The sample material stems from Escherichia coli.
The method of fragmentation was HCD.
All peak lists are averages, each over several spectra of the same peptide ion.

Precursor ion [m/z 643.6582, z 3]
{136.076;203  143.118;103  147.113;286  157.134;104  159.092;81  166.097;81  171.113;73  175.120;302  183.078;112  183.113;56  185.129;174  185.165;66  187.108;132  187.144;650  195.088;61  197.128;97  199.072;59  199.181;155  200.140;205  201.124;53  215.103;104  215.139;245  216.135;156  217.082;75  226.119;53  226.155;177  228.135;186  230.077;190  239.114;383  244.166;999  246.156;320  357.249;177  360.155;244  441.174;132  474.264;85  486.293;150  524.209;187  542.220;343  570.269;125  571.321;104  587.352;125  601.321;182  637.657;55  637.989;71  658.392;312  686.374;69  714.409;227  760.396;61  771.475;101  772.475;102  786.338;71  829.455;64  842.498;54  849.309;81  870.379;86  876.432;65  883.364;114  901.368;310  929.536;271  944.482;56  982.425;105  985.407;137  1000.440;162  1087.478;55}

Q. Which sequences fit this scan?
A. HTSDTPFDVSKLN(+0.98)ELPK
Match probability: 99%

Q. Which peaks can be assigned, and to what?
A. 147.113 (y1) | 244.166 (y2) | 357.249 (y3) | 486.293 (y4) | 601.321 (y5) | 714.409 (y6) | 842.498 (y7) | 929.536 (y8) | 239.114 (b2) | 441.174 (b4) | 542.220 (b5) | 786.338 (b7) | 901.368 (b8) | 1000.440 (b9) | 1087.478 (b10) | 226.155 (y2-H2O) | 524.209 (b5-H2O) | 883.364 (b8-H2O) | 982.425 (b9-H2O) | 637.657 (parent-H2O^3) | 637.989 (parent-NH3^3) | 187.108 (VS internal) | 199.072 (DT-H2O internal) | 215.103 (DV internal) | 216.135 (SK internal) | 217.082 (DT internal) | 360.155 (PFD internal)

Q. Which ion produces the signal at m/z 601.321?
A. At m/z 601.321 the ion is y5, which denotes the last 5 residues (NELPK), charge 1+.

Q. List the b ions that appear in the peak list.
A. b2, b4, b5, b7, b8, b9 and b10.

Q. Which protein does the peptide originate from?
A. L-asparaginase 2 (ansB, P00805), residues 219 to 235.